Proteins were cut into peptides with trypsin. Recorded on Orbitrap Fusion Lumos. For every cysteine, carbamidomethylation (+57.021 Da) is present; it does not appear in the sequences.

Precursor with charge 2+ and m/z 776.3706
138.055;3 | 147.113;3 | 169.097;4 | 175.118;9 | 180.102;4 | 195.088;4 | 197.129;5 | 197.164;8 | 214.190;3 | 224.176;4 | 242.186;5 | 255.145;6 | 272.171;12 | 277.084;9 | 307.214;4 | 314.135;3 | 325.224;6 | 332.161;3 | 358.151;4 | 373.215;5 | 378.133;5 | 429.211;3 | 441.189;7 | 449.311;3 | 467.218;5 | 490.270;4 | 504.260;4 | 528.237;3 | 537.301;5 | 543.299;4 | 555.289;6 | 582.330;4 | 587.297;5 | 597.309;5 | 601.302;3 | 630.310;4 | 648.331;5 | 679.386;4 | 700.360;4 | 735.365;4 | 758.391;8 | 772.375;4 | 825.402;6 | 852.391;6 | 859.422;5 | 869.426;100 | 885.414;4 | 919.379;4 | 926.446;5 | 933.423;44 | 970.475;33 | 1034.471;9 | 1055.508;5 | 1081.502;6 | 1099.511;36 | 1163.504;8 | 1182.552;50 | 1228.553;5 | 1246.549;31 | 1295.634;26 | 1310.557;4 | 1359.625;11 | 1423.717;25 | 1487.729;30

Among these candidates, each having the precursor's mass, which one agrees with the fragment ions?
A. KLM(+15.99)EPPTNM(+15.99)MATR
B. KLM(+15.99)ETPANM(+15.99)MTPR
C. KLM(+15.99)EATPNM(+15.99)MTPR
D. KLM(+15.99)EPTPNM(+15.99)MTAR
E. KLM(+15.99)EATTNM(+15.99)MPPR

Best fit: B

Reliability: 95%
Peak labels: 175.118 -> y1, 214.190 -> a2, 224.176 -> b2-18, 242.186 -> b2, 255.145 -> y2-17, 272.171 -> y2, 325.224 -> b3-64, 373.215 -> y3, 378.133 -> internal-M(+15.99)ET, 467.218 -> y8(2+), 504.260 -> y4, 587.297 -> y5-64, 601.302 -> b5-18, 772.375 -> y7-64, 869.426 -> y8-64, 933.423 -> y8, 970.475 -> y9-64, 1034.471 -> y9, 1099.511 -> y10-64, 1163.504 -> y10, 1246.549 -> y11-64, 1310.557 -> y11, 1359.625 -> b12-18